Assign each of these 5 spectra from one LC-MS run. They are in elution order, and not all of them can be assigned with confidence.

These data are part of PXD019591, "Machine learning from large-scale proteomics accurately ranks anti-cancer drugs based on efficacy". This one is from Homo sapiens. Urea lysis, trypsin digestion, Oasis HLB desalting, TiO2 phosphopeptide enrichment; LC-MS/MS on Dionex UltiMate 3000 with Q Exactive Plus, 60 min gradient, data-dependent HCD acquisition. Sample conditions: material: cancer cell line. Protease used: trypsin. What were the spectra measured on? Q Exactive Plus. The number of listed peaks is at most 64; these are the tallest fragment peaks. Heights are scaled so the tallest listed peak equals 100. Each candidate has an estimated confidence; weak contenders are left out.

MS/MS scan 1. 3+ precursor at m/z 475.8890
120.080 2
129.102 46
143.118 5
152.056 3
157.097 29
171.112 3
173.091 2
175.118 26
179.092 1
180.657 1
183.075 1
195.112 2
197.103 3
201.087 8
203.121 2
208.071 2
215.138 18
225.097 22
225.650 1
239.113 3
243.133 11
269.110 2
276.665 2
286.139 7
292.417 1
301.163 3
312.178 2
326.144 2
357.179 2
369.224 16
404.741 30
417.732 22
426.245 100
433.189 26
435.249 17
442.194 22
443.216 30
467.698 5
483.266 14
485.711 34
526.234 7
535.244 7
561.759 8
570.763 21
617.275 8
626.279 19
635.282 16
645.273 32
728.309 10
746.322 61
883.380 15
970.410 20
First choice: (carb)-LEAVSHTSDMHR 0.85; else something unlisted 0.15
Modifications: carbamylation on the N-terminus; Formula: C57H92N20O21S; Monoisotopic mass: 1424.6467 Da; Protein's organism: Homo sapiens
Assignments:
120.080 2 unassigned
129.102 46 a1
143.118 5 internal-AV-CO
152.056 3 unassigned
157.097 29 b1
171.112 3 internal-AV
173.091 2 internal-EA-CO
175.118 26 y1
179.092 1 unassigned
180.657 1 unassigned
183.075 1 internal-EA-H2O
195.112 2 unassigned
197.103 3 internal-SH-CO
201.087 8 internal-EA
203.121 2 unassigned
208.071 2 unassigned
215.138 18 unassigned
225.097 22 internal-SH
225.650 1 unassigned
239.113 3 internal-HT
243.133 11 unassigned
269.110 2 unassigned
276.665 2 unassigned
286.139 7 b2
292.417 1 unassigned
301.163 3 unassigned
312.178 2 y2
326.144 2 internal-SHT
357.179 2 b3
369.224 16 unassigned
404.741 30 unassigned
417.732 22 unassigned
426.245 100 unassigned
433.189 26 y7-H2O 2+
435.249 17 unassigned
442.194 22 y7 2+
443.216 30 y3
467.698 5 unassigned
483.266 14 unassigned
485.711 34 y8 2+
526.234 7 y9-H2O 2+
535.244 7 y9 2+
561.759 8 y10-H2O 2+
570.763 21 y10 2+
617.275 8 b11-H2O 2+
626.279 19 b11 2+
635.282 16 y11 2+
645.273 32 y5
728.309 10 y6-H2O
746.322 61 y6
883.380 15 y7
970.410 20 y8

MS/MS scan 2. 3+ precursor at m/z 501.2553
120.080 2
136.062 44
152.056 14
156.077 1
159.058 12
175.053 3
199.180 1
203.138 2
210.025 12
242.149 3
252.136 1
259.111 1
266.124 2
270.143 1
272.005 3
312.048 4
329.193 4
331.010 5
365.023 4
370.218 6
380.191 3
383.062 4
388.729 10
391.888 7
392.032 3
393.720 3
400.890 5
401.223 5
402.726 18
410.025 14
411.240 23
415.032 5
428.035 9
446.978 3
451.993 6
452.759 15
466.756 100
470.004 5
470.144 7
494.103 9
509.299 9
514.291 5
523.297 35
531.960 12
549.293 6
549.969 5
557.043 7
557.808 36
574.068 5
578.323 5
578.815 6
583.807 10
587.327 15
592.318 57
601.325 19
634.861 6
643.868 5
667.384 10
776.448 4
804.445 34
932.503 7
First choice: GGVRPVTHQLS(ph)SLA 0.90; else GGVRPVTHQLSS(ph)LA 0.10
Modifications: phosphorylation on S11; Formula: C61H105N20O22P; Monoisotopic mass: 1500.7450 Da; Protein's organism: Homo sapiens; Cleavage: one end was not made by the enzyme
Assignments, taking the likeliest candidate:
120.080 2 unassigned
136.062 44 unassigned
152.056 14 unassigned
156.077 1 unassigned
159.058 12 unassigned
175.053 3 unassigned
199.180 1 unassigned
203.138 2 y2
210.025 12 unassigned
242.149 3 internal-QL
252.136 1 unassigned
259.111 1 unassigned
266.124 2 internal-HQ
270.143 1 unassigned
272.005 3 unassigned
312.048 4 unassigned
329.193 4 unassigned
331.010 5 unassigned
365.023 4 unassigned
370.218 6 b4
380.191 3 unassigned
383.062 4 unassigned
388.729 10 unassigned
391.888 7 unassigned
392.032 3 unassigned
393.720 3 b8-H2O 2+
400.890 5 unassigned
401.223 5 unassigned
402.726 18 b8 2+
410.025 14 unassigned
411.240 23 unassigned
415.032 5 unassigned
428.035 9 unassigned
446.978 3 unassigned
451.993 6 unassigned
452.759 15 unassigned
466.756 100 b9 2+
470.004 5 unassigned
470.144 7 unassigned
494.103 9 unassigned
509.299 9 unassigned
514.291 5 b10-H2O 2+
523.297 35 b10 2+
531.960 12 unassigned
549.293 6 unassigned
549.969 5 unassigned
557.043 7 unassigned
557.808 36 b11-H3PO4 2+
574.068 5 unassigned
578.323 5 unassigned
578.815 6 unassigned
583.807 10 unassigned
587.327 15 unassigned
592.318 57 unassigned
601.325 19 b12-H3PO4 2+
634.861 6 unassigned
643.868 5 unassigned
667.384 10 b7
776.448 4 a8
804.445 34 b8
932.503 7 b9

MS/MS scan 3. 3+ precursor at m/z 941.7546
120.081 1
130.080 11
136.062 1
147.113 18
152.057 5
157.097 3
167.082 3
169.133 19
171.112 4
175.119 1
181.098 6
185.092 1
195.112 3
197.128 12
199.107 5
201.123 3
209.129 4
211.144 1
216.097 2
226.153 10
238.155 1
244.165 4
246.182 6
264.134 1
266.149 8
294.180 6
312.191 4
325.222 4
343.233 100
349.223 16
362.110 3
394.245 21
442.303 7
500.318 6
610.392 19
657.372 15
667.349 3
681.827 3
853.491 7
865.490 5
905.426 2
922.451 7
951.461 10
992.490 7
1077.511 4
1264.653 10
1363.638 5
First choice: KPPAPPS(ph)PVQSQS(ph)PSTNWS(ph)PAVPVK 0.70; else KPPAPPS(ph)PVQS(ph)QSPSTNWS(ph)PAVPVK 0.25
Protein's organism: Homo sapiens
Assignments, taking the likeliest candidate:
120.081 1 unassigned
130.080 11 unassigned
136.062 1 unassigned
147.113 18 y1
152.057 5 unassigned
157.097 3 internal-PS-CO
167.082 3 internal-PS-H2O
169.133 19 internal-PV-CO
171.112 4 internal-AV
175.119 1 unassigned
181.098 6 unassigned
185.092 1 internal-PS
195.112 3 internal-PP
197.128 12 internal-PV
199.107 5 unassigned
201.123 3 unassigned
209.129 4 b2-NH3
211.144 1 unassigned
216.097 2 internal-QS
226.153 10 b2
238.155 1 unassigned
244.165 4 unassigned
246.182 6 y2
264.134 1 unassigned
266.149 8 internal-PPA
294.180 6 unassigned
312.191 4 unassigned
325.222 4 y3-H2O
343.233 100 y3
349.223 16 unassigned
362.110 3 internal-PPS(ph)
394.245 21 b4
442.303 7 y4
500.318 6 unassigned
610.392 19 y6
657.372 15 b7-H3PO4
667.349 3 unassigned
681.827 3 y12 2+
853.491 7 b9-H3PO4
865.490 5 y8-H3PO4
905.426 2 unassigned
922.451 7 unassigned
951.461 10 b9
992.490 7 unassigned
1077.511 4 y9
1264.653 10 y12-H3PO4
1363.638 5 b13-H3PO4

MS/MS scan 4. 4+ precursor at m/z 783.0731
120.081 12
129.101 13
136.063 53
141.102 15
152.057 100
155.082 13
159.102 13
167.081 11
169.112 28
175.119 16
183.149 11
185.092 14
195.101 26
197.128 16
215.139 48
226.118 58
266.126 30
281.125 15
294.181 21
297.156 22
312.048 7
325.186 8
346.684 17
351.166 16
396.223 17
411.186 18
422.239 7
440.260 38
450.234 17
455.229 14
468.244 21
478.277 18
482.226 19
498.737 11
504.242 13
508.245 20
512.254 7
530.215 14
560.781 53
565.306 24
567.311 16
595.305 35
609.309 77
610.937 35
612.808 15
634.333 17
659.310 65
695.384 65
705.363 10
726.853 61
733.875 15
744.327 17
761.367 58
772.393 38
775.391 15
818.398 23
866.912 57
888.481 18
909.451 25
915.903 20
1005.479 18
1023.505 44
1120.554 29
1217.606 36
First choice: AGHVLSS(ph)SAGNS(ph)APNS(ph)PMAMLHIGSNPER 0.30; else AGHVLSS(ph)S(ph)AGNSAPNS(ph)PMAMLHIGSNPER 0.25; else AGHVLSSS(ph)AGNS(ph)APNS(ph)PMAMLHIGSNPER 0.25; else AGHVLS(ph)SS(ph)AGNSAPNS(ph)PMAMLHIGSNPER 0.05
Protein's organism: Homo sapiens
Assignments, taking the likeliest candidate:
120.081 12 unassigned
129.101 13 unassigned
136.063 53 unassigned
141.102 15 unassigned
152.057 100 unassigned
155.082 13 unassigned
159.102 13 unassigned
167.081 11 unassigned
169.112 28 unassigned
175.119 16 y1
183.149 11 unassigned
185.092 14 unassigned
195.101 26 unassigned
197.128 16 unassigned
215.139 48 unassigned
226.118 58 unassigned
266.126 30 b3
281.125 15 unassigned
294.181 21 unassigned
297.156 22 unassigned
312.048 7 unassigned
325.186 8 unassigned
346.684 17 unassigned
351.166 16 unassigned
396.223 17 unassigned
411.186 18 unassigned
422.239 7 unassigned
440.260 38 unassigned
450.234 17 unassigned
455.229 14 y8 2+
468.244 21 unassigned
478.277 18 b5
482.226 19 unassigned
498.737 11 unassigned
504.242 13 unassigned
508.245 20 unassigned
512.254 7 unassigned
530.215 14 unassigned
560.781 53 unassigned
565.306 24 b6
567.311 16 unassigned
595.305 35 unassigned
609.309 77 unassigned
610.937 35 y16 3+
612.808 15 y11 2+
634.333 17 b7-H3PO4
659.310 65 y6
695.384 65 unassigned
705.363 10 unassigned
726.853 61 y13 2+
733.875 15 unassigned
744.327 17 unassigned
761.367 58 y14-H3PO4 2+
772.393 38 y7
775.391 15 unassigned
818.398 23 unassigned
866.912 57 y16-H3PO4 2+
888.481 18 unassigned
909.451 25 y8
915.903 20 y16 2+
1005.479 18 unassigned
1023.505 44 unassigned
1120.554 29 unassigned
1217.606 36 unassigned

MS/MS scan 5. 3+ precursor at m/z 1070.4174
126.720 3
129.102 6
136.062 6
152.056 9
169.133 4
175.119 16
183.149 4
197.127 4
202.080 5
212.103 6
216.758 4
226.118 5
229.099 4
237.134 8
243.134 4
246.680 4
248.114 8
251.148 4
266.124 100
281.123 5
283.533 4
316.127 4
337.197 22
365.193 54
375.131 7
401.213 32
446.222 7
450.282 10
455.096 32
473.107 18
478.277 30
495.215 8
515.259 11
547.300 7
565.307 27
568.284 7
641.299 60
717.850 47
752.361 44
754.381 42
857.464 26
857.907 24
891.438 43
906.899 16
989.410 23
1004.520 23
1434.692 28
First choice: AGHVLSSS(ph)AGNS(ph)APNS(ph)PMAMLHIGS(ph)NPER 0.40; else AGHVLSS(ph)SAGNS(ph)APNS(ph)PMAMLHIGS(ph)NPER 0.30; else AGHVLSS(ph)S(ph)AGNSAPNS(ph)PMAMLHIGS(ph)NPER 0.20
Protein's organism: Homo sapiens
Assignments, taking the likeliest candidate:
126.720 3 unassigned
129.102 6 unassigned
136.062 6 unassigned
152.056 9 unassigned
169.133 4 unassigned
175.119 16 y1
183.149 4 unassigned
197.127 4 unassigned
202.080 5 unassigned
212.103 6 internal-PN
216.758 4 unassigned
226.118 5 unassigned
229.099 4 internal-PM
237.134 8 internal-HV
243.134 4 unassigned
246.680 4 unassigned
248.114 8 b3-H2O
251.148 4 internal-LH
266.124 100 b3
281.123 5 unassigned
283.533 4 unassigned
316.127 4 unassigned
337.197 22 a4
365.193 54 b4
375.131 7 unassigned
401.213 32 y3
446.222 7 y8-H3PO4 2+
450.282 10 a5
455.096 32 unassigned
473.107 18 unassigned
478.277 30 b5
495.215 8 y8 2+
515.259 11 y4
547.300 7 b6-H2O
565.307 27 b6
568.284 7 y10-H3PO4 2+
641.299 60 y6-H3PO4
717.850 47 y13-H3PO4 2+
752.361 44 unassigned
754.381 42 y7-H3PO4
857.464 26 unassigned
857.907 24 unassigned
891.438 43 y8-H3PO4
906.899 16 y16-H3PO4 2+
989.410 23 y8
1004.520 23 y9-H3PO4
1434.692 28 y13-H3PO4